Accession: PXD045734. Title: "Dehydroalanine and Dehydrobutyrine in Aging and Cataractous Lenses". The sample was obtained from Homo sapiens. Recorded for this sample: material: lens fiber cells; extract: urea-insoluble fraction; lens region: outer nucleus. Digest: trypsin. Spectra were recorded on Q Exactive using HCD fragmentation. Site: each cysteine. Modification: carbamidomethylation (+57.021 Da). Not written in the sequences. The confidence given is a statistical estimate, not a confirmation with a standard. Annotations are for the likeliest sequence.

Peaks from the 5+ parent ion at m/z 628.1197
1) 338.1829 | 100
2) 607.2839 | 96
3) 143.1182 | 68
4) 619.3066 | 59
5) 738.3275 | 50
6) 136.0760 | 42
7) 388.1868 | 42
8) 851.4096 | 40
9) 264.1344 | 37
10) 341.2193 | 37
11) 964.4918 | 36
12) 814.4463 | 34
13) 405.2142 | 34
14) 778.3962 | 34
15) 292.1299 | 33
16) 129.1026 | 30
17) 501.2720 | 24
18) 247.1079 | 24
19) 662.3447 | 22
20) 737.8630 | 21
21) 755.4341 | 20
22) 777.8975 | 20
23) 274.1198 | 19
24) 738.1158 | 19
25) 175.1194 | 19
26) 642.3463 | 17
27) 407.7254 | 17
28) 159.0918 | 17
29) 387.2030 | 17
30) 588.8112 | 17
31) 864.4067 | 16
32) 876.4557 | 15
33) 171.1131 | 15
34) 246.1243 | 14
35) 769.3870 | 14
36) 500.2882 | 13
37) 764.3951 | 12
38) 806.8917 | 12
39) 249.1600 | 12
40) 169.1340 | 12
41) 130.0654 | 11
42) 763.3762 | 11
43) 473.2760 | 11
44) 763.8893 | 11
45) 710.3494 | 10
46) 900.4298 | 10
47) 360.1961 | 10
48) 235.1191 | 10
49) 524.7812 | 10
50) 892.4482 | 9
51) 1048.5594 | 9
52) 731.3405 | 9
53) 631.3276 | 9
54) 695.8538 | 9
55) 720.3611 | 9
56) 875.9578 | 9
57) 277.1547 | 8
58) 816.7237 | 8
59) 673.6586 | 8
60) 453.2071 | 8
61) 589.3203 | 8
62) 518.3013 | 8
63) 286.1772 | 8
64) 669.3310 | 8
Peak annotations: 175.1194 y1, 814.4463 y7, 407.7254 y7 2+, 1048.5594 y9, 524.7812 y9 2+, 588.8112 y11 2+, 662.3447 y12 2+, 763.3762 y14 2+, 806.8917 y15 2+, 864.4067 y16 2+, 619.3066 y17 3+, 673.6586 y18 3+, 816.7237 y22 3+, 171.1131 b2, 473.2760 b8 2+, 143.1182 a2, 405.2142 int. LQY, 518.3013 int. LQYL, 136.0760 Imm-Y
Possible identities:
- GLQYLLEKGDYKDSSDFGAPHPQVQ(+0.98)SVR isolated at M+1: 0.85
PTMs: deamidation on Q25; Elemental formula: C139H211N37O46; Calculated mass: 3134.5309 Da; Share of listed intensity explained: 30%; Bonds covered: 13 of 27; Source protein: Beta-crystallin B2 (CRYBB2, P43320); Protein positions: 161-188; Protein's organism: Homo sapiens; Order not shown by the fragments: G1-L2, Q3-L6, E7-K8, G9-D10, S15-D16, G18-A19, P20-H21, P22-V27